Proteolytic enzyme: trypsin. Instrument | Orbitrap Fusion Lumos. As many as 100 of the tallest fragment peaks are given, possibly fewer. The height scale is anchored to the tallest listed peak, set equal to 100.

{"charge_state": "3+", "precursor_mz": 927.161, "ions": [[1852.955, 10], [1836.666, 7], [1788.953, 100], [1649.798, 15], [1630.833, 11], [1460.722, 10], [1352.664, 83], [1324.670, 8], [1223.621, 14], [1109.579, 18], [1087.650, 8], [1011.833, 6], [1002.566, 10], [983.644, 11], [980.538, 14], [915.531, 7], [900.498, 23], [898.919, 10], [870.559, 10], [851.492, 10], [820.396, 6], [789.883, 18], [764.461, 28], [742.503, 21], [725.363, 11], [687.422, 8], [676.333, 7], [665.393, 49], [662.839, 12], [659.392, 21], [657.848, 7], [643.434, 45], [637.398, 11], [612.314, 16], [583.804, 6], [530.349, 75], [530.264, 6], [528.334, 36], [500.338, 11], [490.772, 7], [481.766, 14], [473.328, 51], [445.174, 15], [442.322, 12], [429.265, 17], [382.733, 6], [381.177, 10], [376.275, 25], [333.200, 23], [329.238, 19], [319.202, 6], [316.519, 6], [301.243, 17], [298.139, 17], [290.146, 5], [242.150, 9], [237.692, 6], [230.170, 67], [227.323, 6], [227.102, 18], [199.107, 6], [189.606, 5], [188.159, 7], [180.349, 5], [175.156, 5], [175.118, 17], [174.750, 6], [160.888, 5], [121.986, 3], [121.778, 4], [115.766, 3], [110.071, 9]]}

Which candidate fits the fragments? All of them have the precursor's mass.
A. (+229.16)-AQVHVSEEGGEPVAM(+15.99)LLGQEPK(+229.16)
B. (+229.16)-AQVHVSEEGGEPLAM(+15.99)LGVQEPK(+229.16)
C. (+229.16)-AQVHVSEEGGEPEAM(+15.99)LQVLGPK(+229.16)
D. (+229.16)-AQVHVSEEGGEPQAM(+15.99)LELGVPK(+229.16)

C; (+229.16)-AQVHVSEEGGEPEAM(+15.99)LQVLGPK(+229.16). The counts of b and y ions that match are 17 for A, 17 for B, 25 for C and 18 for D.

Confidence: firm
Ion assignments: immonium H (110.071), internal-EP-CO (199.107), internal-EP (227.102), tag ion (230.170), internal-LQ (242.150), internal-PEA (298.139), b4^2 (333.200), y1 (376.275), b5^2 (382.733), b2 (429.265), internal-PEAM(+15.99) (445.174), y2 (473.328), b7-H2O^2 (481.766), b7^2 (490.772), a3 (500.338), b3 (528.334), y3 (530.349), b9^2 (583.804), b10^2 (612.314), a4 (637.398), y4 (643.434), b4 (665.393), b12^2 (725.363), y5 (742.503), b5 (764.461), b13^2 (789.883), b6 (851.492), y6 (870.559), b15^2 (898.919), b7 (980.538), y7 (983.644), b8 (1109.579), b10 (1223.621), a11 (1324.670), b11 (1352.664), b14 (1649.798)